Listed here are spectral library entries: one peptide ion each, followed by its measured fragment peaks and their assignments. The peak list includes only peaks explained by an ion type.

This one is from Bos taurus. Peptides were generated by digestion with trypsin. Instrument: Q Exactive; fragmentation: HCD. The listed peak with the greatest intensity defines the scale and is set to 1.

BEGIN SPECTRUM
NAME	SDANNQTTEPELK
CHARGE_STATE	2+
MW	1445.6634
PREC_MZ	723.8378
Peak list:
mz:817.430 int:0.613 y7 / mz:716.380 int:0.286 y6 / mz:615.334 int:0.270 y5 /
mz:486.291 int:1.000 y4 / mz:260.198 int:0.233 y2 / mz:203.067 int:0.247 b2 /
mz:147.113 int:0.143 y1
END SPECTRUM
Assignment confidence: firm

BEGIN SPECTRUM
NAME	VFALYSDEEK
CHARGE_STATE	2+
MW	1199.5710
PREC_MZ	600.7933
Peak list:
mz:1101.505 int:0.197 y9 / mz:954.442 int:1.000 y8 / mz:883.404 int:0.419 y7 /
mz:770.321 int:0.541 y6 / mz:607.256 int:0.248 y5 / mz:520.225 int:0.059 y4 /
mz:318.181 int:0.382 b3 / mz:276.156 int:0.060 y2 / mz:247.144 int:0.544 b2 /
mz:219.149 int:0.844 a2 / mz:219.112 int:0.066 internal FA / mz:147.113 int:0.171 y1
END SPECTRUM
Assignment confidence: firm